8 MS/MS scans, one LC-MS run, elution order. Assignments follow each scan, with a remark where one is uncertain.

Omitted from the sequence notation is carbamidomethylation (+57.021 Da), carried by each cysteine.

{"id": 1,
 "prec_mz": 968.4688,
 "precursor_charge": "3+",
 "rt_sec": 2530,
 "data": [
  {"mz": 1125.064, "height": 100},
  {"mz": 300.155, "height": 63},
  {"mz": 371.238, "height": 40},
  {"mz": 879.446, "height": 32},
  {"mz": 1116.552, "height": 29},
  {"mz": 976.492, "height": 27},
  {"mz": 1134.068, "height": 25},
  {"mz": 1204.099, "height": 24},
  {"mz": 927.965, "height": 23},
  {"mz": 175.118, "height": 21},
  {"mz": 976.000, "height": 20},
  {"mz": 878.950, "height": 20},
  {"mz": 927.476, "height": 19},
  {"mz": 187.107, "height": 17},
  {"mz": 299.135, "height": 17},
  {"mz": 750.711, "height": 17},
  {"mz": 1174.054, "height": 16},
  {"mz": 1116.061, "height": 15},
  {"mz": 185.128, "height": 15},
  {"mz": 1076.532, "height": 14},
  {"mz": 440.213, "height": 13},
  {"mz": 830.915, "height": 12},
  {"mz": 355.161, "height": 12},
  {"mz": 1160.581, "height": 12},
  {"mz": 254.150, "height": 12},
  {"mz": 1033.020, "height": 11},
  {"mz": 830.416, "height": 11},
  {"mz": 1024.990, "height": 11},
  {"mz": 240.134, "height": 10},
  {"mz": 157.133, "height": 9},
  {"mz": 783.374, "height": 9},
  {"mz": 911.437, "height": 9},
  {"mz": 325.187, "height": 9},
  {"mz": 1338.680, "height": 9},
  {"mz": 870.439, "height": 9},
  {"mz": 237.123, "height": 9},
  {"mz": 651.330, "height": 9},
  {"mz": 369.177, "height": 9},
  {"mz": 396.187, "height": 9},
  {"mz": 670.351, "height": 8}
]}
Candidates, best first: {"LADVSAPSGGPPPPHSPYSGPPSRGS(ph)PVR": "65%", "LADVSAPSGGPPPPHS(ph)PYSGPPSRGSPVR": "10%", "LADVSAPSGGPPPPHSPYSGPPS(ph)RGSPVR": "10%", "LADVSAPSGGPPPPHSPYS(ph)GPPSRGSPVR": "10%"}
Neutral mass: 2902.385 Da
Assignments (first sequence): 157.133 a2, 175.118 y1, 185.128 b2, 187.107 internal VS, 299.135 internal PSGG, 300.155 b3, 371.238 y3, 396.187 internal PSGGP, 830.416 y16-H3PO4^2, 830.915 y16-H3PO4^2 13C, 878.950 y17-H3PO4^2, 879.446 y17-H3PO4^2 13C, 927.476 y18-H3PO4^2, 976.000 y19-H3PO4^2, 1024.990 y19^2, 1033.020 y21-H3PO4^2, 1076.532 y22-H3PO4^2, 1125.064 y23-H3PO4^2, 1160.581 y24-H3PO4^2, 1174.054 y23^2, 1204.099 y25-H3PO4^2, 1338.680 y13-H3PO4

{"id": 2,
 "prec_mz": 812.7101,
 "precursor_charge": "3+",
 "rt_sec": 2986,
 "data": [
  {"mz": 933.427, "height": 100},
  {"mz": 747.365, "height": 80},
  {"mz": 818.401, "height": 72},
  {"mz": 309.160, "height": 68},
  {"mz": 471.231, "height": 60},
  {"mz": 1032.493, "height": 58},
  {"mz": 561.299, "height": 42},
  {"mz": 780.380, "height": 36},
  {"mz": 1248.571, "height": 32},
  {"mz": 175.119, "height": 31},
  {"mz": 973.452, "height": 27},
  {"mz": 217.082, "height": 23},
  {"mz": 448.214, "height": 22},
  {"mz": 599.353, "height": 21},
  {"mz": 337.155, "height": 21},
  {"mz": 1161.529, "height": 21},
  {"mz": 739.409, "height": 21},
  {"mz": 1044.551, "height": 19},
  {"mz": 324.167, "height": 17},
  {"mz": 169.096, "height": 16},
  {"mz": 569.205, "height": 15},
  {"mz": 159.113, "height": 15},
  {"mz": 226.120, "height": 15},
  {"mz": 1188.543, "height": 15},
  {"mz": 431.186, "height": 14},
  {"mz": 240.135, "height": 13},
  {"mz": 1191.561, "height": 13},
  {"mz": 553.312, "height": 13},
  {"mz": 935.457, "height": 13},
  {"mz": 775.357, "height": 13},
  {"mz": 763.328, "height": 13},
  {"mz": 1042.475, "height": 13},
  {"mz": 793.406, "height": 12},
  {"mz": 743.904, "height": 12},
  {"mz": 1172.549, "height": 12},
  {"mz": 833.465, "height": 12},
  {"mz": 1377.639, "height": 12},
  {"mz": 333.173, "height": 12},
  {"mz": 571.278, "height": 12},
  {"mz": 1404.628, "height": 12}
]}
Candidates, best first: {"SARSS(ph)PPPLSGASEVDAGELGSER": "75%", "SARS(ph)SPPPLSGASEVDAGELGSER": "15%"}
Neutral mass: 2435.108 Da
Assignments (first sequence): 175.119 y1, 217.082 internal SE, 333.173 b7-H3PO4^2, 431.186 y4-NH3, 448.214 y4, 471.231 b5-H3PO4, 561.299 y5, 569.205 b5, 747.365 y7, 818.401 y8, 933.427 y9, 973.452 b9, 1032.493 y10, 1042.475 b10-H2O, 1161.529 y11, 1188.543 b12, 1248.571 y12, 1404.628 b14

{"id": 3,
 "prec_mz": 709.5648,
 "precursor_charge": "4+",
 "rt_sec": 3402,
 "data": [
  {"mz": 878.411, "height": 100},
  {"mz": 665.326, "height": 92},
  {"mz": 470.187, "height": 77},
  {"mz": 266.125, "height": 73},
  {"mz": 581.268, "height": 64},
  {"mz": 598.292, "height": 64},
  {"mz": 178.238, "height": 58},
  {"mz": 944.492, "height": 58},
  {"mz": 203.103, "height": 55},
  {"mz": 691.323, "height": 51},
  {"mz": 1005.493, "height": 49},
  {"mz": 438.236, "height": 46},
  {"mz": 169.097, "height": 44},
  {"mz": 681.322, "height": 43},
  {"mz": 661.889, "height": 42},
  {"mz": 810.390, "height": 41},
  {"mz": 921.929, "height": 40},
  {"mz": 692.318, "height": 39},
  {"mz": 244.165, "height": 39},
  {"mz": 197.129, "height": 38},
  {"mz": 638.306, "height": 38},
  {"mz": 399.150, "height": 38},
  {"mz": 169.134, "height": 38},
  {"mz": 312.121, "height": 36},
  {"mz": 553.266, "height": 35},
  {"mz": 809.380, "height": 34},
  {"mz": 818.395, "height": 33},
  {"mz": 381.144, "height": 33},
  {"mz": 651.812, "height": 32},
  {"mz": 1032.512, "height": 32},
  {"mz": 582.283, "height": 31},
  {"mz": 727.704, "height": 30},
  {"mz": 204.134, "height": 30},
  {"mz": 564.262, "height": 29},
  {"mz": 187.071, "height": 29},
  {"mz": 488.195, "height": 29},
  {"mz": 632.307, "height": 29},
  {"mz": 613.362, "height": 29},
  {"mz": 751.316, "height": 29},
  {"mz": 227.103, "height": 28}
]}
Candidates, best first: {"TEGDS(ph)PAAALSPQMHQEPVQQDFSGK": "55%", "T(ph)EGDSPAAALSPQMHQEPVQQDFSGK": "30%", "anything else": "15%"}
Neutral mass: 2834.230 Da
Assignments (first sequence): 203.103 a2, 204.134 y2, 438.236 y4, 553.266 y5, 681.322 y6, 751.316 internal PQMHQE, 809.380 y7, 878.411 y15^2, 921.929 y16^2

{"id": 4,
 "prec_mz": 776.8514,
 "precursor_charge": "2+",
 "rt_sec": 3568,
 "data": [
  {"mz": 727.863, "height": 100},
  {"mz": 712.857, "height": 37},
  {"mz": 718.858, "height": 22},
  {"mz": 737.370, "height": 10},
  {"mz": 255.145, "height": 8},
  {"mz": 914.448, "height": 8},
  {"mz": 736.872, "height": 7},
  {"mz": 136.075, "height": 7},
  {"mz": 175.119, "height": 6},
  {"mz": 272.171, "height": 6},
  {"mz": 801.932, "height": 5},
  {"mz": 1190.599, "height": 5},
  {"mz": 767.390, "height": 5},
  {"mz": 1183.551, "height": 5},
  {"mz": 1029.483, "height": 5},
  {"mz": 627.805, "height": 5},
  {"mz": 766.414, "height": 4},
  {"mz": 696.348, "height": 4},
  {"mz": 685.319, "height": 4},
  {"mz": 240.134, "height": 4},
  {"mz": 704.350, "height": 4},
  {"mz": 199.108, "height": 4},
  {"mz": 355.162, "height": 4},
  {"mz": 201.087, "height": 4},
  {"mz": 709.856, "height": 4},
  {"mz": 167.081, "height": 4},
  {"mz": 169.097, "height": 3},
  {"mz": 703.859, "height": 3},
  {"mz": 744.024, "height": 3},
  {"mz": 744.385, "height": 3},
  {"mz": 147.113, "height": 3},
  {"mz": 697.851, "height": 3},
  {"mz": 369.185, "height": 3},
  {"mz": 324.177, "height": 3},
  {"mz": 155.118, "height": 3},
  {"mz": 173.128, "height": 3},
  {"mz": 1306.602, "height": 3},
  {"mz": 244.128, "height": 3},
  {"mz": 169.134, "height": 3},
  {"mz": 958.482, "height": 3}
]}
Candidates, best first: {"LSS(ph)RDFAFYNPR": "85%", "LS(ph)SRDFAFYNPR": "10%"}
Theoretical neutral mass: 1551.6871 Da; Matched intensity: 51%; Neutral mass: 1551.688 Da; Order taken from the database: L1-R4, F8-N10
Assignments (first sequence): 136.075 imm. Y, 173.128 a2, 175.119 y1, 255.145 y2-NH3, 272.171 y2, 369.185 y3-NH3, 627.805 y10-H3PO4^2, 696.348 y5, 727.863 p-H3PO4^2, 767.390 y6, 914.448 y7, 1029.483 y8, 1183.551 b10-H3PO4

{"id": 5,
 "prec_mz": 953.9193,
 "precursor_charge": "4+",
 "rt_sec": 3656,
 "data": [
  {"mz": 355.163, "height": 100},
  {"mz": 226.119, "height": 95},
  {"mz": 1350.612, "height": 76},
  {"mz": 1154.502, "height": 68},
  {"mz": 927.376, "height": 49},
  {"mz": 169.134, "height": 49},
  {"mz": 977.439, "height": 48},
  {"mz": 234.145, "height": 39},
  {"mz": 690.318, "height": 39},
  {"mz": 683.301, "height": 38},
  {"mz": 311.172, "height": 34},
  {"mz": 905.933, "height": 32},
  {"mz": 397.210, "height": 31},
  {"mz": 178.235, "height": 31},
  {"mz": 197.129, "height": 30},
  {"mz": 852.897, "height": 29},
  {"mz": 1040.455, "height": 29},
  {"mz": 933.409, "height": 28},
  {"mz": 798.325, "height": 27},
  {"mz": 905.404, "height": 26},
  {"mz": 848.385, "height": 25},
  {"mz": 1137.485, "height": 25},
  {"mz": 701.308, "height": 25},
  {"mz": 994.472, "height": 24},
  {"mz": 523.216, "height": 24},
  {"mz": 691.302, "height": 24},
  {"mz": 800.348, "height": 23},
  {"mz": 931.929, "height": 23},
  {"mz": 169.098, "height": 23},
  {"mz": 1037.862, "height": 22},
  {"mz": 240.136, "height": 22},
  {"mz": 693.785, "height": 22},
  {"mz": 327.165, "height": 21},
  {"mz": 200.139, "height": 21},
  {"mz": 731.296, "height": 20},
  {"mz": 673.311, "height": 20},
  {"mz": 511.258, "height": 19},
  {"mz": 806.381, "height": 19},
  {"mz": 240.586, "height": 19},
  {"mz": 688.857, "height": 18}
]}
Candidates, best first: {"RYVSS(ph)DGTEKEEVTMQGMPQEPVNIEDGDNYSK": "45%", "RYVS(ph)SDGTEKEEVTMQGMPQEPVNIEDGDNYSK": "40%", "anything else": "15%"}
Neutral mass: 3811.648 Da
Assignments (first sequence): 169.134 internal PV-CO, 197.129 internal PV, 226.119 internal PQ, 234.145 y2, 311.172 internal PVN, 355.163 internal PQE, 397.210 y3, 511.258 y4, 683.301 y6, 690.318 b6-H3PO4, 731.296 b12^2, 798.325 y7, 848.385 b8-H3PO4, 852.897 y15^2, 927.376 y8, 977.439 b9-H3PO4, 1040.455 y9, 1137.485 y10-NH3, 1154.502 y10, 1350.612 y12

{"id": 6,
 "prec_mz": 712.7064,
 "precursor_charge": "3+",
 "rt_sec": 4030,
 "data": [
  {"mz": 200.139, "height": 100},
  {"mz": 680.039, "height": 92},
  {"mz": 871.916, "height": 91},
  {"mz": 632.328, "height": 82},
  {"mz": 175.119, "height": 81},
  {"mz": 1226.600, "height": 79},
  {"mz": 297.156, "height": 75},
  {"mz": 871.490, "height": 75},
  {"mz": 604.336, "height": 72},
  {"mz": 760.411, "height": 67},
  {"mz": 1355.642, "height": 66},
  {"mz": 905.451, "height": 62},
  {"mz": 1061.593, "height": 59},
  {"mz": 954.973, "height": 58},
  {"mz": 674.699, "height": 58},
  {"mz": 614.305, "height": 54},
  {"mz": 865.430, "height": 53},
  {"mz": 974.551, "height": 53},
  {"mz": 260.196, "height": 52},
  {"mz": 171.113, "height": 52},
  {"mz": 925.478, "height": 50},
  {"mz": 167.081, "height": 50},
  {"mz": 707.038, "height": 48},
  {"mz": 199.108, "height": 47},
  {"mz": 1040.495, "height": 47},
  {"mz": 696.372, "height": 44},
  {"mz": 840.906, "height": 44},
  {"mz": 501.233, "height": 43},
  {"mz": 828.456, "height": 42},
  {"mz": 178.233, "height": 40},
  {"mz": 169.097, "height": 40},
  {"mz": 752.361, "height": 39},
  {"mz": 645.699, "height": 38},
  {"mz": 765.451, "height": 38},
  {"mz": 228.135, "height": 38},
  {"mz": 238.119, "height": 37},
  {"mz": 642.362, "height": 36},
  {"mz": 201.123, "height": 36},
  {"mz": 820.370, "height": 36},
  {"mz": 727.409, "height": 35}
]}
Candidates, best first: {"NLS(ph)PDKINLSTLKGEGELK": "90%"}
Theoretical neutral mass: 2135.0875 Da; Matched intensity: 44%; Neutral mass: 2135.097 Da; Order taken from the database: N1-L2, P4-D5, K6-L9, T11-L12, G14-E17, L18-K19
Assignments: 200.139 a2, 201.123 internal LS, 228.135 b2, 260.196 y2, 297.156 b3-H3PO4, 614.305 y6-H2O, 632.328 y6, 680.039 p-H3PO4^3, 707.038 p-NH3^3, 760.411 y7, 765.451 y14^2, 865.430 b16-H2O^2, 871.490 y16^2, 954.973 y17^2, 974.551 y9, 1061.593 y10

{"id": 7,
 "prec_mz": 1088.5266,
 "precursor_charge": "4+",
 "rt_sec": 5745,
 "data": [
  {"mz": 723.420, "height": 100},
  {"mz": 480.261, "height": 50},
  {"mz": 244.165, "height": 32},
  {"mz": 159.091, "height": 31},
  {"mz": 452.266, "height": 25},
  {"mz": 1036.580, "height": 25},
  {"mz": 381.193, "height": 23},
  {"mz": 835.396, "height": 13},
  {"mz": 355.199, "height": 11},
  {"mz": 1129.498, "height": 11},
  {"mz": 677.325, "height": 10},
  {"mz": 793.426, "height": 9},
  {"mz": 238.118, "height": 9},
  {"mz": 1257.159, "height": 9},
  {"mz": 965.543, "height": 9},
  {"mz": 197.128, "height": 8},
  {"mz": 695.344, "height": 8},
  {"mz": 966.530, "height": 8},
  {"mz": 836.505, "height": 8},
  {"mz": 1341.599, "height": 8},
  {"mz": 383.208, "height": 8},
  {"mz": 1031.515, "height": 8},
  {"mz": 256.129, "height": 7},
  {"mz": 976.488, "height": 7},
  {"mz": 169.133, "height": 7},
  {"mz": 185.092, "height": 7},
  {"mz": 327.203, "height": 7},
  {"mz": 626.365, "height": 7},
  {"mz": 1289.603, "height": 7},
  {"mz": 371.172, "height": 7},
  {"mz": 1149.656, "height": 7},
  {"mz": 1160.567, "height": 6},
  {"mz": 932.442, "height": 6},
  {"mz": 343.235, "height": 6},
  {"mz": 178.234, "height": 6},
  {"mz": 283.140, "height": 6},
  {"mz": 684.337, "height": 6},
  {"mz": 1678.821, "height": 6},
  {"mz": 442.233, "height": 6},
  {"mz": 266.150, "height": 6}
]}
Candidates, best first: {"VPSAPGQES(ph)PVPDTKST(ph)PPTRNEPTTPSWLAEIPPWVPK": "35%", "VPSAPGQES(ph)PVPDTKS(ph)TPPTRNEPTTPSWLAEIPPWVPK": "15%", "VPSAPGQES(ph)PVPDT(ph)KSTPPTRNEPTTPSWLAEIPPWVPK": "5%", "VPSAPGQES(ph)PVPDTKSTPPTRNEPTT(ph)PSWLAEIPPWVPK": "5%", "anything else": "40%"}
Neutral mass: 4350.077 Da
Assignments (first sequence): 159.091 imm. W, 169.133 a2, 185.092 internal PS, 197.128 b2, 238.118 internal PSA-H2O, 244.165 y2, 256.129 internal PSA, 266.150 b3-H2O, 283.140 internal PGQ, 327.203 a4, 343.235 y3, 355.199 b4, 371.172 internal PSW, 381.193 internal PPW, 383.208 internal PWV, 480.261 internal PPWV, 626.365 y5, 684.337 internal PSWLAE, 695.344 internal PPTRNE, 723.420 y6, 835.396 b9-H3PO4, 836.505 y7, 932.442 b10-H3PO4, 965.543 y8, 1036.580 y9, 1129.498 b11, 1149.656 y10, 1257.159 y22^2

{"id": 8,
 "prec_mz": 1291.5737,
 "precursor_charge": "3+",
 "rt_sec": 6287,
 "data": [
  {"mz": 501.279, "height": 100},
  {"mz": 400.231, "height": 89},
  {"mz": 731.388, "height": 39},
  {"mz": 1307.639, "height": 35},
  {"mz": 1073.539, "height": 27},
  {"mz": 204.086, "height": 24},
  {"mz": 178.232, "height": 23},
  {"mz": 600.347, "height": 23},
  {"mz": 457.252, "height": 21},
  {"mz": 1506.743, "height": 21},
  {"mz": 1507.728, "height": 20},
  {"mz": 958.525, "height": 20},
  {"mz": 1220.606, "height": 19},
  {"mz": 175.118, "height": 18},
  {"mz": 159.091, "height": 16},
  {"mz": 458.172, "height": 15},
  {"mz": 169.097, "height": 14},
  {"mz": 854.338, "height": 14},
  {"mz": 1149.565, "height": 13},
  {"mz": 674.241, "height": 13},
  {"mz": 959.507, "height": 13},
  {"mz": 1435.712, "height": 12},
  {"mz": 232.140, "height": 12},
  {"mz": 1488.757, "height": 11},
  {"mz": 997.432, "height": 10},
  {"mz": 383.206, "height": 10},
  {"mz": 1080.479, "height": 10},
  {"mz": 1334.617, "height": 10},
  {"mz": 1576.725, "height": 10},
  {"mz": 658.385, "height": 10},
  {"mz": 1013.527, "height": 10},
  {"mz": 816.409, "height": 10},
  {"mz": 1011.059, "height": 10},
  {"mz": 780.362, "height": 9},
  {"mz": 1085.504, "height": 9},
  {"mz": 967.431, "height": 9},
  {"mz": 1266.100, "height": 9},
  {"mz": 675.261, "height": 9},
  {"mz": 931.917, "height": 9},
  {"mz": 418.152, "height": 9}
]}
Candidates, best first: {"TDIPACEES(ph)PTPTLEEVCAWAQSFDNLMVTPAGR": "60%", "TDIPACEESPT(ph)PTLEEVCAWAQSFDNLMVTPAGR": "15%", "T(ph)DIPACEESPTPTLEEVCAWAQSFDNLMVTPAGR": "10%", "anything else": "15%"}
Neutral mass: 3871.699 Da
Assignments (first sequence): 159.091 imm. W, 169.097 internal PA, 175.118 y1, 232.140 y2, 383.206 y4-NH3, 400.231 y4, 418.152 internal CAW, 458.172 internal PACE, 501.279 y5, 600.347 y6, 731.388 y7, 958.525 y9, 1073.539 y10, 1220.606 y11, 1307.639 y12, 1435.712 y13, 1506.743 y14

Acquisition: This sample is of Mus musculus origin. Conditions of this sample: strain: C57; material: sensorimotor cortex homogenate; treatment: monomeric alpha-synuclein (control); time: 3 months post-injection; extract: phosphopeptide enrichment (PolyMAC). The protease here was trypsin. Fragment spectra were generated by HCD and measured on Orbitrap Fusion Lumos.